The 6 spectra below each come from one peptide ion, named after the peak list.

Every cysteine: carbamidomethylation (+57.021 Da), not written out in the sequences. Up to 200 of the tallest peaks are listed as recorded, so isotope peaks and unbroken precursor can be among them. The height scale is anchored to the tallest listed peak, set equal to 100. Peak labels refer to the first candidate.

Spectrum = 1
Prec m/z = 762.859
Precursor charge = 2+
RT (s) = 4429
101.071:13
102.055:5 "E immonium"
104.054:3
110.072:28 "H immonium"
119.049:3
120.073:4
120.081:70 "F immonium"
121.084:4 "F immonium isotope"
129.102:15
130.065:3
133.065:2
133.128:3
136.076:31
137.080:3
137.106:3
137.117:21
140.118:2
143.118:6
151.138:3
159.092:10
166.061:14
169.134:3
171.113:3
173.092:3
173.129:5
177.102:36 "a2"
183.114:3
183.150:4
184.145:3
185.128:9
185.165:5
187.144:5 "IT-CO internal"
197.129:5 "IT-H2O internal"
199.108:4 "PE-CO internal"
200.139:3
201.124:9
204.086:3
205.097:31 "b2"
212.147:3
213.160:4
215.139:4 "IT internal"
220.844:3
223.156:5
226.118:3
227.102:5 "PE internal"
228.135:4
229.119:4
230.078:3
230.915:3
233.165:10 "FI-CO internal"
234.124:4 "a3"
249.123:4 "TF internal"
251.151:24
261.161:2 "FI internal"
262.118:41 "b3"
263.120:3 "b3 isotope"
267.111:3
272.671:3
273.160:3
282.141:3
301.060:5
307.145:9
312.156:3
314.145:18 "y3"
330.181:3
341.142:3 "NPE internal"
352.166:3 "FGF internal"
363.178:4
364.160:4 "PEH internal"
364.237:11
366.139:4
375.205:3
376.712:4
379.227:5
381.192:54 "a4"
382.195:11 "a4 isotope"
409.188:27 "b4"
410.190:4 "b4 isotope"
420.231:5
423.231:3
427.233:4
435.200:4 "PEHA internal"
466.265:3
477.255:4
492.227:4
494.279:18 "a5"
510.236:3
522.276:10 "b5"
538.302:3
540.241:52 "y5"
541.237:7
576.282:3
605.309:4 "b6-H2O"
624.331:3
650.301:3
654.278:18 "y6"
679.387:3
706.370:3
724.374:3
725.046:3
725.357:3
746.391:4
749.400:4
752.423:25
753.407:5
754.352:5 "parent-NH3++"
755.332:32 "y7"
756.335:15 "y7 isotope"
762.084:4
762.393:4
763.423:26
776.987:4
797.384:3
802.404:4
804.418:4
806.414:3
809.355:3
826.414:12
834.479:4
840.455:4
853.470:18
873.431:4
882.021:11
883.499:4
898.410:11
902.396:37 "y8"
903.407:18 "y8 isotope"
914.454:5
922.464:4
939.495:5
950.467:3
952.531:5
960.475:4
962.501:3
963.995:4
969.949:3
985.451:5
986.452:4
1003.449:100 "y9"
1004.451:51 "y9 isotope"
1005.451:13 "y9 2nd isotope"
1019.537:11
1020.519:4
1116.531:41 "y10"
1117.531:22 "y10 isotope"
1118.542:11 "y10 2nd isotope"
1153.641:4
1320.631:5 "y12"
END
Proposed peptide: GFGFITFTNPEHAS [firm]
PTMs: none | Protein match: RNA-binding protein 3 (RBM3, P98179) | Species: Homo sapiens

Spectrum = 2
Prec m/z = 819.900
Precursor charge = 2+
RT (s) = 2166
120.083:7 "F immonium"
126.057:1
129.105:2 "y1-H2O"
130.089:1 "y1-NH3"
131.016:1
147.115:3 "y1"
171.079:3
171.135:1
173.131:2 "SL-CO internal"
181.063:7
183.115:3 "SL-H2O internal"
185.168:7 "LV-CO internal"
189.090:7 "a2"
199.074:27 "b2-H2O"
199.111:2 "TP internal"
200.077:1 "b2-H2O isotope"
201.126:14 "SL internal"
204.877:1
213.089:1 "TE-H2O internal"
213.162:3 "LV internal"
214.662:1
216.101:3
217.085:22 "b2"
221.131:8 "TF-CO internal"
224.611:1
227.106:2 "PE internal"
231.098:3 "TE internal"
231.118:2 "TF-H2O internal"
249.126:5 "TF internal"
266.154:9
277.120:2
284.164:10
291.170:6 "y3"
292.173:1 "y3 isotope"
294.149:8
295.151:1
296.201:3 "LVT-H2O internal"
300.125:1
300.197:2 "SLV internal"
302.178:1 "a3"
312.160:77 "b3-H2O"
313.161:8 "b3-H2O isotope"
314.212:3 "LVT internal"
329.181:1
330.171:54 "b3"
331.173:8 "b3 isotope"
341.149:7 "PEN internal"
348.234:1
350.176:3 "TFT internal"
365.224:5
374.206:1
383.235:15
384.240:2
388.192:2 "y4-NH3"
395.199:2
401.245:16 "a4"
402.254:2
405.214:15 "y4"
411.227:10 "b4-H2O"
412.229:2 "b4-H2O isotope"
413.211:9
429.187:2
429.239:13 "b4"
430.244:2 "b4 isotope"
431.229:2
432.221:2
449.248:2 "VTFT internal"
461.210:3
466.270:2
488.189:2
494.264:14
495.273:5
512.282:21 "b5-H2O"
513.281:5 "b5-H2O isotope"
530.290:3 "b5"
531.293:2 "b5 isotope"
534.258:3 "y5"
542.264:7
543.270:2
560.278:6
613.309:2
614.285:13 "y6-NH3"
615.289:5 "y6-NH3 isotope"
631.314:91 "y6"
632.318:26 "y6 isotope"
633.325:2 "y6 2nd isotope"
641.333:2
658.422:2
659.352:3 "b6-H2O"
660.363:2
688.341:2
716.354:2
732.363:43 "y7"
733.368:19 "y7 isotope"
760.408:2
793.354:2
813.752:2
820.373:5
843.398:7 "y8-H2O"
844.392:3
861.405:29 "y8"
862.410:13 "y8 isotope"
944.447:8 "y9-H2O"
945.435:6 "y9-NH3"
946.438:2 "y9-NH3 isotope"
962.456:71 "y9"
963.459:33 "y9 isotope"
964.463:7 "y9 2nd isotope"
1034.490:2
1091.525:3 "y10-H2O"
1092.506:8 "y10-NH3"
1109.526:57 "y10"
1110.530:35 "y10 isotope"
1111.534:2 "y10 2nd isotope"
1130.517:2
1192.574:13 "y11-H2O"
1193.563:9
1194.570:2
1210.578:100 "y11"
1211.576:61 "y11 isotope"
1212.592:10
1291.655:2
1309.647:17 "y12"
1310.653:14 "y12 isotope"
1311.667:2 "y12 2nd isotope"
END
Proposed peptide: ESLVTFTETPENGSK [firm]
PTMs: none | Protein match: T-cell surface protein tactile (CD96, P40200) | Species: Homo sapiens

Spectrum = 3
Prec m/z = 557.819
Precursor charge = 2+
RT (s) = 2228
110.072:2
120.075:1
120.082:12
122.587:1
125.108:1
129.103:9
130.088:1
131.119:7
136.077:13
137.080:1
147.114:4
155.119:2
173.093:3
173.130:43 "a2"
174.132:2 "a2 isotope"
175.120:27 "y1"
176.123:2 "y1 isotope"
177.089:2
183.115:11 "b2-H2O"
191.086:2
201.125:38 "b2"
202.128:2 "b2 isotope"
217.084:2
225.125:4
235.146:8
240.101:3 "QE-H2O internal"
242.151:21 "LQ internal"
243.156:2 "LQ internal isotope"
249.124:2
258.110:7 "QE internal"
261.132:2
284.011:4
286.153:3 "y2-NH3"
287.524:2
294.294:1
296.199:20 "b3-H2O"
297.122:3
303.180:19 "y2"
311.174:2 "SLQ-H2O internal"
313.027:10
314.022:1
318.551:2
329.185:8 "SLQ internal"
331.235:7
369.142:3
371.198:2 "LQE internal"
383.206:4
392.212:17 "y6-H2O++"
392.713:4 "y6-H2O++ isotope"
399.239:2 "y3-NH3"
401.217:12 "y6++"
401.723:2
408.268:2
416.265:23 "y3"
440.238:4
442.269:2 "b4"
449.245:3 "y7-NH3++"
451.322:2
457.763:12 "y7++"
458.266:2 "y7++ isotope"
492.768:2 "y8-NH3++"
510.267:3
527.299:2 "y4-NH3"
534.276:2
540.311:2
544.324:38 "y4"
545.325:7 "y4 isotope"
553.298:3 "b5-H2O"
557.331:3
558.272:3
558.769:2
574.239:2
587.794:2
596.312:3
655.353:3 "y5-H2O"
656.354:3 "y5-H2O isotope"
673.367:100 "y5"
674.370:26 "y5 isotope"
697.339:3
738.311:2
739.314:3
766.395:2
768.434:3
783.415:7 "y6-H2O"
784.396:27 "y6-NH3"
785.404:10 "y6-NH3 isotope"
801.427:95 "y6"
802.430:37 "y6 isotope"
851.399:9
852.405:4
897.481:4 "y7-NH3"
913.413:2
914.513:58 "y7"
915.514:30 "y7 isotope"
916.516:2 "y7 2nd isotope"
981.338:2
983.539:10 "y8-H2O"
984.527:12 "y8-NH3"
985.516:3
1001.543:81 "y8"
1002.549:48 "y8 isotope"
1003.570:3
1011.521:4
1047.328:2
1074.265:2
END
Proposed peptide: ISLQEQLQR [firm]
PTMs: none | Protein match: Transcription initiation factor TFIID subunit 7-like (TAF7L, Q5H9L4) | Species: Homo sapiens

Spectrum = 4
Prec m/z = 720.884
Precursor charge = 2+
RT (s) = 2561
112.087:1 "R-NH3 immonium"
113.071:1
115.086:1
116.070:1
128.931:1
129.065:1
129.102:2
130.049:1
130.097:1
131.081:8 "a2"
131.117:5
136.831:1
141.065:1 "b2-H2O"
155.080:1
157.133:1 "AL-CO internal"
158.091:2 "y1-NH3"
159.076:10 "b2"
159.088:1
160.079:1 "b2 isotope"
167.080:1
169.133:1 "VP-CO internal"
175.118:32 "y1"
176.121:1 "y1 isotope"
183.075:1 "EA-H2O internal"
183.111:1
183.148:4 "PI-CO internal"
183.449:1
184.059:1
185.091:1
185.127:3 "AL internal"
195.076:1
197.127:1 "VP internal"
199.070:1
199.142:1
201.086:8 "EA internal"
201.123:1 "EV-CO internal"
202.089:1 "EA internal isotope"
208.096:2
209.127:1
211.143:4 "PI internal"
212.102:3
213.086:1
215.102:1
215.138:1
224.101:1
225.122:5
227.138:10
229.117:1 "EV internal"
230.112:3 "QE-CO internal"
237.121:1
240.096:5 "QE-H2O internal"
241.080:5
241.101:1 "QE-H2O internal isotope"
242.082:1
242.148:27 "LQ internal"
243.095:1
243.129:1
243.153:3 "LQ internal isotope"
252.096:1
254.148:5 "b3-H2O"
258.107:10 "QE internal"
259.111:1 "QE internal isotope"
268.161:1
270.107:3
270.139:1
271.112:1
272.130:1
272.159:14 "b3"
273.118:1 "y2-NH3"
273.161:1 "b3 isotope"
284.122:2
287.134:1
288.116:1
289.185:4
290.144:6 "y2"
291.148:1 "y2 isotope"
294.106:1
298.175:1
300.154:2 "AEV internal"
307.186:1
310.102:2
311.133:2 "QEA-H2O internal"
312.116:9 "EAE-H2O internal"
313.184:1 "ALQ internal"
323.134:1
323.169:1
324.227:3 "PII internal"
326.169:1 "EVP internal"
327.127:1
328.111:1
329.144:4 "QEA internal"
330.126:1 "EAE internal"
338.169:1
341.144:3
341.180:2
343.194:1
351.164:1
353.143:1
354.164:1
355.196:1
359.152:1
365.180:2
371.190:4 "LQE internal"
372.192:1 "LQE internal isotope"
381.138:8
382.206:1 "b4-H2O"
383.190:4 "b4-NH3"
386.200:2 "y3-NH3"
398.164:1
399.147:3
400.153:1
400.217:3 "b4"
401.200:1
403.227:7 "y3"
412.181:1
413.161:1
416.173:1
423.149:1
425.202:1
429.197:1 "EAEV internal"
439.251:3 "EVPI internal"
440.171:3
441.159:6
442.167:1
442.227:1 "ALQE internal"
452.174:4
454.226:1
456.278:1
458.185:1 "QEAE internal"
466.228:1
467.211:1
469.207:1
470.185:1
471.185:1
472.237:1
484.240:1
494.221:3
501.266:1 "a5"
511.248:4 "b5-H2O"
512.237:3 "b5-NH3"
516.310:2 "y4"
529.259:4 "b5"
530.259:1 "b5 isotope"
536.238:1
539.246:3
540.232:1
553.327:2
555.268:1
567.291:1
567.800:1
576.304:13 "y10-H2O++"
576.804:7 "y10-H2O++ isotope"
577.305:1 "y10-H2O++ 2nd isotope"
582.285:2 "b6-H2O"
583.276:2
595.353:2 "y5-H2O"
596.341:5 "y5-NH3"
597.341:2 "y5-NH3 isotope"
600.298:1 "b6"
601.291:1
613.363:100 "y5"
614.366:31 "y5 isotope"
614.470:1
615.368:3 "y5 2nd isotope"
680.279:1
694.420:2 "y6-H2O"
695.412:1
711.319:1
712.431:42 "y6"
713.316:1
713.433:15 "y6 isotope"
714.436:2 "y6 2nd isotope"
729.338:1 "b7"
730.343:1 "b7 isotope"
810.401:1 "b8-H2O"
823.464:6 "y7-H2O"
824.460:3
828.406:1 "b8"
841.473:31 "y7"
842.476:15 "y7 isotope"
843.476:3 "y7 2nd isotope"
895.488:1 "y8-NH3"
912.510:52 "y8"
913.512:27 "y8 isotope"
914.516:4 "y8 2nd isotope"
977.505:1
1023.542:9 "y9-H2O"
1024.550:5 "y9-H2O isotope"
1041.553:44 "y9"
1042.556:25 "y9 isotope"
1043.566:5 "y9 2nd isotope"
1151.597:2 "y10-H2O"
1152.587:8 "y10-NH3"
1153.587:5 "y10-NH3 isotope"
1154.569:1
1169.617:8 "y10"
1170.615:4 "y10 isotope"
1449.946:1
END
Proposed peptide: SALQEAEVPIIDR [firm]
PTMs: none | Protein match: Serine protease 48 (PRSS48, Q7RTY5) | Species: Homo sapiens

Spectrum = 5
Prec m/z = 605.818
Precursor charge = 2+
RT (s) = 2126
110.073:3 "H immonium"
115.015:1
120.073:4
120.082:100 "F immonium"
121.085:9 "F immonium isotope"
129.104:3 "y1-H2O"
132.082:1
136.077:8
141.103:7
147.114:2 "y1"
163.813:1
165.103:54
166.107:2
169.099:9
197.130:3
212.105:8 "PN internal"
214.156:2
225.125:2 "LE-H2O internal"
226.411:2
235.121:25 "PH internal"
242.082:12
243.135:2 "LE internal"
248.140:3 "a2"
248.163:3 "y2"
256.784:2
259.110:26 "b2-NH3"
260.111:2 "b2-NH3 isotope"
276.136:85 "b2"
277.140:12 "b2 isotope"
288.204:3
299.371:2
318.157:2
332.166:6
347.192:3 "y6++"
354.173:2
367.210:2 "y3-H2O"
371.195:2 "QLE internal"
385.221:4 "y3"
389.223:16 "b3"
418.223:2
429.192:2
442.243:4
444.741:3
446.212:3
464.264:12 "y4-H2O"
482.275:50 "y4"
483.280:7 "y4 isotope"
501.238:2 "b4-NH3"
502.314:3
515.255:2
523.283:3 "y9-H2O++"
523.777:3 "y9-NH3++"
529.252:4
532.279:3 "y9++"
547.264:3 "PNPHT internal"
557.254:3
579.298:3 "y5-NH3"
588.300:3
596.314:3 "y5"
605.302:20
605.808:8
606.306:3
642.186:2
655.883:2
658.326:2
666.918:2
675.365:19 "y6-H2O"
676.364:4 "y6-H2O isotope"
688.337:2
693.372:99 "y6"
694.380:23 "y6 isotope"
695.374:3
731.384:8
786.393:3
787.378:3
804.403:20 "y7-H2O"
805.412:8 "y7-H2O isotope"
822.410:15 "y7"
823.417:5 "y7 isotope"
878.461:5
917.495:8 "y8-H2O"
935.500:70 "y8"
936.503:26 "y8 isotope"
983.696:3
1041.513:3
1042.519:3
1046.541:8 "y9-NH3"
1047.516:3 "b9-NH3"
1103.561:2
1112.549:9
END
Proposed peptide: FQLEPNPHTK [firm]
PTMs: none | Protein match: Receptor tyrosine-protein kinase erbB-3 (ERBB3, P21860) | Species: Homo sapiens

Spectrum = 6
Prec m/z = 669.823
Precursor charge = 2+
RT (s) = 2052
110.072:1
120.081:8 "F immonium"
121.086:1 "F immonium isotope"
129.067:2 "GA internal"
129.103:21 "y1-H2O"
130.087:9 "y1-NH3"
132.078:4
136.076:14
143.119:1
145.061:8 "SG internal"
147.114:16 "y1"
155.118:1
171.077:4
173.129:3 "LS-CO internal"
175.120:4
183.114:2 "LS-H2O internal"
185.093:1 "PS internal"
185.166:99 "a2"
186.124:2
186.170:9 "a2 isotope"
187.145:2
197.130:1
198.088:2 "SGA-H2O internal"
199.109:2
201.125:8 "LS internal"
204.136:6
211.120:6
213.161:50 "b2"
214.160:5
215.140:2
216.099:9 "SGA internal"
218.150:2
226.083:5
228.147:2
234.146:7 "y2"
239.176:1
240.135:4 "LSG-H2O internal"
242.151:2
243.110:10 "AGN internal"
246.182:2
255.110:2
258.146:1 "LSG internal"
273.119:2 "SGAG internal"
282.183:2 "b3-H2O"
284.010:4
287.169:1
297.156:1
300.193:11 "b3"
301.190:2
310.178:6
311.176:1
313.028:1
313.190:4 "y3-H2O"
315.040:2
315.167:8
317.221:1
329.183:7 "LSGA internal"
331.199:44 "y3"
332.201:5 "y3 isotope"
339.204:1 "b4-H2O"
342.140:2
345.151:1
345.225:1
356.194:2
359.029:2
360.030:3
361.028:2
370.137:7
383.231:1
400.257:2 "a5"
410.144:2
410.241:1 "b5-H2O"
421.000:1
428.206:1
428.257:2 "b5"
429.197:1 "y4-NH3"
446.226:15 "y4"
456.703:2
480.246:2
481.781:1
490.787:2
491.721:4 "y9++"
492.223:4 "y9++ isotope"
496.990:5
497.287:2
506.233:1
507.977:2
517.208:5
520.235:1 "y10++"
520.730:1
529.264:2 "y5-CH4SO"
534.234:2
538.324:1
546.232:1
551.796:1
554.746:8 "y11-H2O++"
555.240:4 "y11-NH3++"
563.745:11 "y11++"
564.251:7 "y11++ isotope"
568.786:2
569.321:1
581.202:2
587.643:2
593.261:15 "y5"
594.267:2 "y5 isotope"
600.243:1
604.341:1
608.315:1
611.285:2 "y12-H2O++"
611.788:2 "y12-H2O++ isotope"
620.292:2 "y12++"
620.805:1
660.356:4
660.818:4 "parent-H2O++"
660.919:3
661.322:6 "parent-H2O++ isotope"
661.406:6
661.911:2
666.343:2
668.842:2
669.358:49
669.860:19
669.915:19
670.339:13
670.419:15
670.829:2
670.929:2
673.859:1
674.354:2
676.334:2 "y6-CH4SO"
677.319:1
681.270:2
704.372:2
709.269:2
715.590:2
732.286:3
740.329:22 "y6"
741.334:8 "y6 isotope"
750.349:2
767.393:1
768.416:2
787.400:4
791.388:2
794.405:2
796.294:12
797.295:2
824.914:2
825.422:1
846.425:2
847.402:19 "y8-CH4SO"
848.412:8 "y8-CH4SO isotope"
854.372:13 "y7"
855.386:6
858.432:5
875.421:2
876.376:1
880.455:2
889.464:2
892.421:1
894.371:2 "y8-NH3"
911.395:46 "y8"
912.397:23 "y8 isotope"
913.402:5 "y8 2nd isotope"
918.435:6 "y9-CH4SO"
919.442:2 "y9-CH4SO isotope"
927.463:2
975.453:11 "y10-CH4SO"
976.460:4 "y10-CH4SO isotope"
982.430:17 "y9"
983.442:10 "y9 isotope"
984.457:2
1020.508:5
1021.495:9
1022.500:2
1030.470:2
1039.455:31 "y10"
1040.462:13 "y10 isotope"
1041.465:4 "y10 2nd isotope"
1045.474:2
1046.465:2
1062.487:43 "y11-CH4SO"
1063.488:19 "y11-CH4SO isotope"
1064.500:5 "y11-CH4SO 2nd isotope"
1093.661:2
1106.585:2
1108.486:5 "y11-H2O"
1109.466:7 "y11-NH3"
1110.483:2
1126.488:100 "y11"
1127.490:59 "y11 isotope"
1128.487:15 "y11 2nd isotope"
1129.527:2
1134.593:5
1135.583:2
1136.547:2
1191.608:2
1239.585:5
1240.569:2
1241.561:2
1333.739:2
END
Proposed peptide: VLSGAGNFM[Oxidation]DPSK [firm]
PTMs: oxidation on M9 | Protein match: Tartrate-resistant acid phosphatase type 5 (ACP5, P13686) | Species: Homo sapiens

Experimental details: Sampled organism(s): Homo sapiens. Fragmentation was carried out by HCD.